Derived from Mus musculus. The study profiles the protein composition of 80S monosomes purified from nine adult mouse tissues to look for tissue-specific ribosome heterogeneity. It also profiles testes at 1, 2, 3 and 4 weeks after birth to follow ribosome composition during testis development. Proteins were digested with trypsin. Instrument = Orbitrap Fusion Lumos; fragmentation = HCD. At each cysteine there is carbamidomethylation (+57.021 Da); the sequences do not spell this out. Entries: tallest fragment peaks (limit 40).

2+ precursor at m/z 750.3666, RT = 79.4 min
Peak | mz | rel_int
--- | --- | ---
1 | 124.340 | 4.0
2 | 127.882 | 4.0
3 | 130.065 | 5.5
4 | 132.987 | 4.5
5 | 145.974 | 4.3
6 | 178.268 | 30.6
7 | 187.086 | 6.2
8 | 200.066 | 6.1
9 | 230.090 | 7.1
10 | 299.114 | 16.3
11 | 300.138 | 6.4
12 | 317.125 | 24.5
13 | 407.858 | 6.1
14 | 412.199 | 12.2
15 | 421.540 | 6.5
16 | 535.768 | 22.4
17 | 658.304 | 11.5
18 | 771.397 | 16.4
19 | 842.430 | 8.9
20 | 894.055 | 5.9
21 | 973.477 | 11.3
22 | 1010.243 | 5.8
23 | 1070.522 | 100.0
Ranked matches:
* (+43.01)-WSLPMALSVCHR (confidence 85%)
Chemical formula: C65H102N20O17S2 | Calculated monoisotopic mass: 1498.7173 Da | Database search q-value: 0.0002 | Measured neutral mass: 1498.719 Da | Order not shown by the fragments: S8-R12
Fragment ions: {"230.090": "b1", "299.114": "b2-H2O", "300.138": "PMA internal", "317.125": "b2", "412.199": "b3-H2O", "535.768": "y9^2", "658.304": "b5", "771.397": "y6", "842.430": "b7", "973.477": "y8", "1070.522": "y9"}